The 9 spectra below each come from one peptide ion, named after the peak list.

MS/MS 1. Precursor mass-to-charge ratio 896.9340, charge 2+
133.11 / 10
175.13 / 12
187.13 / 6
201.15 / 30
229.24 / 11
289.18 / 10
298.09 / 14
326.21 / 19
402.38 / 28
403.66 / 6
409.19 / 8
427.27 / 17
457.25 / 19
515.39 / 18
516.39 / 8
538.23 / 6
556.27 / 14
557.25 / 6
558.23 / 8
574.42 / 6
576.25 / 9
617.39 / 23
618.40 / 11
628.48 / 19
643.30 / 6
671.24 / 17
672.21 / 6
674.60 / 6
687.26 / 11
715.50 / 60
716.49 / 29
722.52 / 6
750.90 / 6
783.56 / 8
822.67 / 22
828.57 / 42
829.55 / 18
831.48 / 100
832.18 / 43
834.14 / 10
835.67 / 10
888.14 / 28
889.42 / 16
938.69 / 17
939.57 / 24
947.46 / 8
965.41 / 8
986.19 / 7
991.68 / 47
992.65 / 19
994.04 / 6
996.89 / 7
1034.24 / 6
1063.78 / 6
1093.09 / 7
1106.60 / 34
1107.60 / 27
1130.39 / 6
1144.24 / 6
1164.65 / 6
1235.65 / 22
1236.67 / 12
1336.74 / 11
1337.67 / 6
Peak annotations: y1 (175.13) | y2 (289.18) | y3 (402.38) | y4 (515.39) | y5 (628.48) | y6 (715.50) | y7 (828.57) | y8 (991.68) | y9 (1106.60) | y10 (1235.65) | y11 (1336.74) | y13^2 (831.48) | b2 (229.24) | b3 (457.25) | b4 (558.23) | b5 (687.26) | b7 (965.41) | y13-H2O^2 (822.67) | b7-H2O (947.46) | a2 (201.15) | prec-H2O^2 (888.14) | y4 isotope (516.39) | y6 isotope (716.49) | y7 isotope (829.55) | y8 isotope (992.65) | y9 isotope (1107.60) | y10 isotope (1236.67) | y11 isotope (1337.67)
Shortlist:
#1 MPC[+125.0477]TEDYLSLILNR (90%)
Measured neutral mass: 1791.853 Da

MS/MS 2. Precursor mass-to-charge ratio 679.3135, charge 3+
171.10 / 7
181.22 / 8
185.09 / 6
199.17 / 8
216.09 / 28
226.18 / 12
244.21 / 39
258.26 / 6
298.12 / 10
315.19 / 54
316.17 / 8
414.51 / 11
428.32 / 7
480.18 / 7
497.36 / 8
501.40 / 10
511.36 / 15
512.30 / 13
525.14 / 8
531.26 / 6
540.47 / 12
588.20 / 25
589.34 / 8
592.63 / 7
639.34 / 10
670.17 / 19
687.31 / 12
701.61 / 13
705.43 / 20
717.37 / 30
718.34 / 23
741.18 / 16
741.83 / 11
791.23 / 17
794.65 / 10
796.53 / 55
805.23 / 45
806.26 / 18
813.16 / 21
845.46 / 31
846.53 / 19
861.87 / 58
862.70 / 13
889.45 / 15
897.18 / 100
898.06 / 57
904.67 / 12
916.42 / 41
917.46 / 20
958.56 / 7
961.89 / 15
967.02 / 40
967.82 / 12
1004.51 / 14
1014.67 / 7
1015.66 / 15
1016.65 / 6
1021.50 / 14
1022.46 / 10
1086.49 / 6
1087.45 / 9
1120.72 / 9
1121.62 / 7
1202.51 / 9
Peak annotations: y3 (531.26) | y4 (588.20) | y5 (717.37) | y6 (845.46) | y7 (916.42) | y8 (1015.66) | y9 (1086.49) | y11^2 (670.17) | y12^2 (705.43) | y13^2 (741.18) | y14^2 (805.23) | y15^2 (861.87) | y16^2 (897.18) | y17^2 (961.89) | b2 (244.21) | b3 (315.19) | b4 (428.32) | b10 (1021.50) | b10^2 (511.36) | b11 (1120.72) | b2-H2O (226.18) | b3-NH3 (298.12) | b10-NH3 (1004.51) | a2 (216.09) | y4 isotope (589.34) | y6 isotope (846.53) | y7 isotope (917.46) | y8 isotope (1016.65) | b10 isotope (1022.46) | b11 isotope (1121.62)
Shortlist:
#1 NEAIQAAHDAVAQEGQC[+125.0477]R (90%)
Measured neutral mass: 2034.919 Da

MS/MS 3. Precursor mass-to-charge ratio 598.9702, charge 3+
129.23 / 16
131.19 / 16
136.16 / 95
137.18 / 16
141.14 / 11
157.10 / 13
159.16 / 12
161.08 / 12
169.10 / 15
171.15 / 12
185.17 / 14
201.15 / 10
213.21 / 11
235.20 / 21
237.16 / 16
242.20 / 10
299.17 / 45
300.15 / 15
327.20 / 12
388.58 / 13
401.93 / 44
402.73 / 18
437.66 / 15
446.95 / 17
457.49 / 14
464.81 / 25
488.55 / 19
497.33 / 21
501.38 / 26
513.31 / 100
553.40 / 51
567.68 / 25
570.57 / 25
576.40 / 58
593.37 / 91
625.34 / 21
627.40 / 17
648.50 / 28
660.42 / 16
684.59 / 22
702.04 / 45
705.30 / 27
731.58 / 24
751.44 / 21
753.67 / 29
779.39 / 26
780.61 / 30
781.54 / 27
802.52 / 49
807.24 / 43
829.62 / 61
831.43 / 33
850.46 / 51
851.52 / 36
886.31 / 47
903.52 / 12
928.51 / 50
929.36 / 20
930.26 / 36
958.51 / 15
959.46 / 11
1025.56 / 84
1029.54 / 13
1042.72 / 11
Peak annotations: y4 (501.38) | y5 (648.50) | y6 (705.30) | y7 (802.52) | y7^2 (401.93) | y8 (903.52) | y12^2 (731.58) | y14^2 (829.62) | y14^3 (553.40) | b2 (235.20) | b7^2 (446.95) | b8^2 (497.33) | y1-H2O (157.10) | prec-H2O^3 (593.37)
Shortlist:
#1 HPVSC[+125.0477]KDTPGFIVNR (90%)
Measured neutral mass: 1793.889 Da

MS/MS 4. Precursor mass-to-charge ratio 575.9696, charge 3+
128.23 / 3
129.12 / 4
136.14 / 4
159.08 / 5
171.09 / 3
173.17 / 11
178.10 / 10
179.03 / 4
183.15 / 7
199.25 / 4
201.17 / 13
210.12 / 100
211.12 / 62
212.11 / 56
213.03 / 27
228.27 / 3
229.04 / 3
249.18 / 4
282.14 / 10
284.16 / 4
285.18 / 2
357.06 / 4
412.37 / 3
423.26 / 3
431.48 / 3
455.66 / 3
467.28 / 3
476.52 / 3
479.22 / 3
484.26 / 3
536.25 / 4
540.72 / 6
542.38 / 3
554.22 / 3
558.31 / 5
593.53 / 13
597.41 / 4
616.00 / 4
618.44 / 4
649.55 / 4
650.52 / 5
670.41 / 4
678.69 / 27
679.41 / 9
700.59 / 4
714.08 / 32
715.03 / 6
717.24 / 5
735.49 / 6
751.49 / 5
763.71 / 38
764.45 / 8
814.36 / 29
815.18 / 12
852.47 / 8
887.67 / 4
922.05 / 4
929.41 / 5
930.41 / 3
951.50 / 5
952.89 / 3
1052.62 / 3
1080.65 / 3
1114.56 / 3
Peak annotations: y5 (717.24) | y6 (814.36) | y7 (929.41) | y9 (1114.56) | y10^2 (593.53) | y12^2 (678.69) | y13^2 (714.08) | y14^2 (763.71) | b2 (201.17) | b2-H2O (183.15) | b3-H2O (282.14) | a2 (173.17) | y6 isotope (815.18) | y7 isotope (930.41)
Shortlist:
#1 VTVAGLAGKDPVQC[+125.0477]SR (90%)
Measured neutral mass: 1724.887 Da

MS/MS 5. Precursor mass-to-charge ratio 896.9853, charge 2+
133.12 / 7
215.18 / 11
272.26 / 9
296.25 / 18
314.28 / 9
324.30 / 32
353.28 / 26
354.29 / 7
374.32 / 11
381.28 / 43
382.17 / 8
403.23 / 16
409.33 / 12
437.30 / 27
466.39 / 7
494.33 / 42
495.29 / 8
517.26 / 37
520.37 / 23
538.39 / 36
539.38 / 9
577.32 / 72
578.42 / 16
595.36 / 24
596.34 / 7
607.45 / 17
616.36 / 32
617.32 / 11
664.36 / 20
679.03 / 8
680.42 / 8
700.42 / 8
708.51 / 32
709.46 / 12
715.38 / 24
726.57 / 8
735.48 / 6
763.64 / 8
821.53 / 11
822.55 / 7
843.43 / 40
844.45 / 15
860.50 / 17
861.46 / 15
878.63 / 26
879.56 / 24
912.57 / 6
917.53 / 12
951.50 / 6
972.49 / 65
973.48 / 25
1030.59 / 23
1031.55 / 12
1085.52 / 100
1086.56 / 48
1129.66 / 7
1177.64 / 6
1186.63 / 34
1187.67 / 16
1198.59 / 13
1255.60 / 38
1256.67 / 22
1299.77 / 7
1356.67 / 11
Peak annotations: y2 (403.23) | y3 (517.26) | y4 (616.36) | y5 (715.38) | y6 (843.43) | y7 (972.49) | y8 (1085.52) | y9 (1198.59) | y10 (1255.60) | y11 (1356.67) | y11^2 (679.03) | y12^2 (735.48) | b3 (324.30) | b4 (437.30) | b5 (538.39) | b6 (595.36) | b7 (708.51) | b8 (821.53) | b11 (1177.64) | y12-H2O^2 (726.57) | b5-H2O (520.37) | b6-H2O (577.32) | a3 (296.25) | a4 (409.33) | a7 (680.42) | b5 isotope (539.38) | b6 isotope (596.34) | y4 isotope (617.32) | b7 isotope (709.46) | y6 isotope (844.45) | y7 isotope (973.48) | y8 isotope (1086.56) | y10 isotope (1256.67)
Shortlist:
#1 [-17.0265]-QIVLTGILEQVVNC[+125.0477]R (90%)
Measured neutral mass: 1791.956 Da

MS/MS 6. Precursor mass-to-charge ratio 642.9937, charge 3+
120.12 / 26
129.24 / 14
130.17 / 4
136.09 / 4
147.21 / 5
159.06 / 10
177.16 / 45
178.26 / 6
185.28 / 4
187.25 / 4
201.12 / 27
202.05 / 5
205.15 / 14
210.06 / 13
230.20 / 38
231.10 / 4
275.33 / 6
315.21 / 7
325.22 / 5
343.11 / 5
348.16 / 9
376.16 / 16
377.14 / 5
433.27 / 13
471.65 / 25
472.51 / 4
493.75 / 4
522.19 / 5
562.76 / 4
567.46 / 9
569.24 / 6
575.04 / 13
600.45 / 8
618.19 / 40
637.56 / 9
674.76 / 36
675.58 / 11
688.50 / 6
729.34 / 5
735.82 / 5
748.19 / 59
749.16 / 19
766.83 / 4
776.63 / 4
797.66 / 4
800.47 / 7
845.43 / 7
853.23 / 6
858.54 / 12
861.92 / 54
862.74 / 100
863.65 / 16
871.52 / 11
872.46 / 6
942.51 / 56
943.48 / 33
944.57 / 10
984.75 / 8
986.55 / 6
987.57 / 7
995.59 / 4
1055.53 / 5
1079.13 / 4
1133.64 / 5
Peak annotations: y1 (147.21) | y2 (275.33) | y5 (600.45) | y7 (858.54) | y8 (986.55) | y9 (1133.64) | y9^2 (567.46) | y10^2 (618.19) | y11^2 (674.76) | y12^2 (748.19) | y13^2 (861.92) | y13^3 (575.04) | b2 (205.15) | b3 (433.27) | y1-H2O (129.24) | b2-H2O (187.25) | a2 (177.16) | b7^2 or y4 (471.65) | F immonium (120.12)
Shortlist:
#1 GFC[+125.0477]FITFKEEEPVKK (90%)
Measured neutral mass: 1925.959 Da

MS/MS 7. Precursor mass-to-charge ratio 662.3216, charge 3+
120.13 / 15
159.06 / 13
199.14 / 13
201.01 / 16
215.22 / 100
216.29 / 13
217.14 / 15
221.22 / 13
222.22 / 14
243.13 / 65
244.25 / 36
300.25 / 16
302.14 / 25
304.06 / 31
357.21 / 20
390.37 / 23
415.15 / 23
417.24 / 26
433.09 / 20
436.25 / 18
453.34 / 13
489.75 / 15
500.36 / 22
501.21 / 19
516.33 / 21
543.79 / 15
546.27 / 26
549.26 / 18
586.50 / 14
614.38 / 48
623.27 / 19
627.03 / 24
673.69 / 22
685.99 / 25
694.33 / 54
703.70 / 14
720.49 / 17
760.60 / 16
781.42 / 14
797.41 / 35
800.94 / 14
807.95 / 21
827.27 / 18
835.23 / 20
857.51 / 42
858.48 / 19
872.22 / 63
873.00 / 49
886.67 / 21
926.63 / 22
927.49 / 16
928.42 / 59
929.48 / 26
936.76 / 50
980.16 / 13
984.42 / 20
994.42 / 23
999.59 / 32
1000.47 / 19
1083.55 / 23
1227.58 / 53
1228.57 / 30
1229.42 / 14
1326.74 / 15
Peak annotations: y3 (357.21) | y5 (623.27) | y6 (694.33) | y7 (857.51) | y8 (928.42) | y9 (999.59) | y9^2 (500.36) | y10 (1227.58) | y10^2 (614.38) | y11 (1326.74) | y12^2 (720.49) | y15^2 (872.22) | y16^2 (936.76) | b2 (243.13) | b3 (300.25) | b4 (415.15) | b5 (546.27) | a2 (215.22) | y7 isotope (858.48) | y8 isotope (929.48) | y9 isotope (1000.47) | y10 isotope (1228.57)
Shortlist:
#1 IEGDMIVC[+125.0477]AAYAHELPK (90%)
Measured neutral mass: 1983.943 Da

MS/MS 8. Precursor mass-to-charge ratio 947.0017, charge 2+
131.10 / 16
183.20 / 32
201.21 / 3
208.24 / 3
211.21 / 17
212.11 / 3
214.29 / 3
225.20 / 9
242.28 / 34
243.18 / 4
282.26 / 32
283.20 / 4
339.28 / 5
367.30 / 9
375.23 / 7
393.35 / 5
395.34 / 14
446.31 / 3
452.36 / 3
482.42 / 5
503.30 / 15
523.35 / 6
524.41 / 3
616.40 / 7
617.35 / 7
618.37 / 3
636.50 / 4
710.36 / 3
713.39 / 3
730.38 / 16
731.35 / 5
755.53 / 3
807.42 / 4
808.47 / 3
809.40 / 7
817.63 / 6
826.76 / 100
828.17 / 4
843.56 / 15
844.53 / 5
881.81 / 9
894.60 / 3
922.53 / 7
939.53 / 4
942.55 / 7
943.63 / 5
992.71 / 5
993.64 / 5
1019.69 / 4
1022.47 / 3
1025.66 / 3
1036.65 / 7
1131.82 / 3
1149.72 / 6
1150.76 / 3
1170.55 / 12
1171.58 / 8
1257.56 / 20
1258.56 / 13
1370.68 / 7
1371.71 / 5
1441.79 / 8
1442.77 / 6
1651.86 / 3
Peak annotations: y2 (375.23) | y3 (446.31) | y4 (503.30) | y5 (616.40) | y6 (730.38) | y7 (843.56) | y8 (942.55) | y9 (1170.55) | y10 (1257.56) | y11 (1370.68) | y12 (1441.79) | y14 (1651.86) | y14^2 (826.76) | b2 (242.28) | b3 (339.28) | b4 (452.36) | b5 (523.35) | b6 (636.50) | y6-NH3 (713.39) | y15-H2O^2 (881.81) | b2-NH3 (225.20) | a2 (214.29) | b5 isotope (524.41) | y6 isotope (731.35) | y7 isotope (844.53) | y8 isotope (943.63) | y9 isotope (1171.58) | y10 isotope (1258.56) | y11 isotope (1371.71) | y12 isotope (1442.77)
Shortlist:
#1 LQPIALSC[+125.0477]VLNIGAC[+125.0477]K (90%)
Measured neutral mass: 1891.989 Da

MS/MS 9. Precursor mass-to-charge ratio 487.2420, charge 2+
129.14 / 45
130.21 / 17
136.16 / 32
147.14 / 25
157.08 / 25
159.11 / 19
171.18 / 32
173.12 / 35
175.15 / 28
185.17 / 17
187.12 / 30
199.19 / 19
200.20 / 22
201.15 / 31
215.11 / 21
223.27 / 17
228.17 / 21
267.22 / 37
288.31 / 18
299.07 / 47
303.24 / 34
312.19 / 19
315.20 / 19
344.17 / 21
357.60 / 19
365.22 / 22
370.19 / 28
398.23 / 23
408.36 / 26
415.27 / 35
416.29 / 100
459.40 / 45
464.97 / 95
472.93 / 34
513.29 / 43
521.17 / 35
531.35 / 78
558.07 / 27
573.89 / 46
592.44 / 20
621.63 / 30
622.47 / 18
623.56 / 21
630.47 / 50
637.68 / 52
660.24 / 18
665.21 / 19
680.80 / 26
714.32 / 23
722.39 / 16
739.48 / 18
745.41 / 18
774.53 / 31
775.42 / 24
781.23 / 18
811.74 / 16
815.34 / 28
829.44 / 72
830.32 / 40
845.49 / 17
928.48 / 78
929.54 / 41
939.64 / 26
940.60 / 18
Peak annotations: y1 (147.14) | y2 (303.24) | y3 (416.29) | y4 (531.35) | y5 (630.47) | y6 (745.41) | b2 (344.17) | b4 (558.07) | y1-H2O (129.14) | y3-H2O (398.23) | a1 (201.15) | a3 (415.27)
Shortlist:
#1 C[+125.0477]DVDIRK (90%)
Measured neutral mass: 972.469 Da

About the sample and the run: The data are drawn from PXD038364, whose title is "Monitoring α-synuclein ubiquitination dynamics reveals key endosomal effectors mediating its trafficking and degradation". The analysed material came from Homo sapiens. Cleavage enzyme: trypsin. The fragment scans are low resolution (about ±0.5 m/z).